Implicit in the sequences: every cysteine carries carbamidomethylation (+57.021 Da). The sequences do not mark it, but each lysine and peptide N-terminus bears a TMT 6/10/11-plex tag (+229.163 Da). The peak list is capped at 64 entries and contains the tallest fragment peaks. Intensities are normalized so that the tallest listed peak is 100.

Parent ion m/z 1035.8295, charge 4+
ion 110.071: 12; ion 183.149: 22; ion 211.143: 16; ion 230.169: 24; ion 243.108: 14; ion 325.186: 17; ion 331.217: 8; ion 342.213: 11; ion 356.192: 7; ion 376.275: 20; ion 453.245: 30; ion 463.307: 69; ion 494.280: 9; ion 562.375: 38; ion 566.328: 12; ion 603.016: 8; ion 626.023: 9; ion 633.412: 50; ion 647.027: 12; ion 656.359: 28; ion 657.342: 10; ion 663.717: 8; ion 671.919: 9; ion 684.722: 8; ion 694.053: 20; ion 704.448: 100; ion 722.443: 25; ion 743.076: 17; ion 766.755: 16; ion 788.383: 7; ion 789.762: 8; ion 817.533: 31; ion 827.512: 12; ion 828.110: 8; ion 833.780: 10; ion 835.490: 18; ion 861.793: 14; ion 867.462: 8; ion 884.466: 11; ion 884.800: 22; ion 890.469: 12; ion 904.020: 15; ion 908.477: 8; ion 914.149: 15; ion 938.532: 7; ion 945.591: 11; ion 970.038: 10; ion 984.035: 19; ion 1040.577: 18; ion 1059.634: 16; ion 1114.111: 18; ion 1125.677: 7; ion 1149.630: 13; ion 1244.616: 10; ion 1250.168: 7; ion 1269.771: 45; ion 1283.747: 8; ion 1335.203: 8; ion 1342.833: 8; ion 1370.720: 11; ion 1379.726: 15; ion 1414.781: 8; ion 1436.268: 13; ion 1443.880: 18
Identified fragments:
y5: 704.448
y2: 463.307
y4: 633.412
y10: 1269.771
y3: 562.375
y6: 817.533
internal PINQ: 453.245
b13^3: 656.359
b9^2: 722.443
cleaved tag: 230.169
internal LP-CO: 183.149
b14^3: 694.053
y1: 376.275
b13^2: 984.035
b15^2: 1114.111
b11^2: 835.490
b9: 1443.880
b14^2: 1040.577
b15^3: 743.076
internal PIN: 325.186
y8: 1059.634
b16^3: 766.755
internal LP: 211.143
b21^2: 1379.726
b12^2: 904.020
internal NQ: 243.108
b22^2: 1436.268
b16^2: 1149.630
imm(H): 110.071
internal PINQI: 566.328
b21-H2O^2: 1370.720
y7: 945.591
b18^3: 833.780
b8^2: 671.919
b8: 1342.833
b12^3: 603.016
b20-H2O^2: 1335.203
b19^3: 867.462
b18^2: 1250.168
internal INQ: 356.192
Candidates:
  VLKEVESVTPEHCIFASNTSALPINQIAAVSK | 0.99
Modified residues: only the fixed ones
Formula: C176[13C]12H310N43[15N]3O55S
Theoretical neutral mass: 4139.2909 Da
Mass error: -0.5 ppm
Matched intensity: 78%
Backbone bonds with an ion: 20 of 31
Organism: Mus musculus
Order taken from the database: V1-V8, P10-E11, S17-N18, S20-A21, P23-I24

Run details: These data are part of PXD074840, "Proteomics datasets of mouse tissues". The sample derives from Mus musculus. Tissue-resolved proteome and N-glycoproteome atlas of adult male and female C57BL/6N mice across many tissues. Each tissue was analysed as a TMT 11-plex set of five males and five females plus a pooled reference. Experimental condition: strain: C57BL/6N; sex: male and female mixed in TMT set. Cleavage enzyme: trypsin. Note that the data were acquired on Orbitrap Exploris 240 with HCD fragmentation.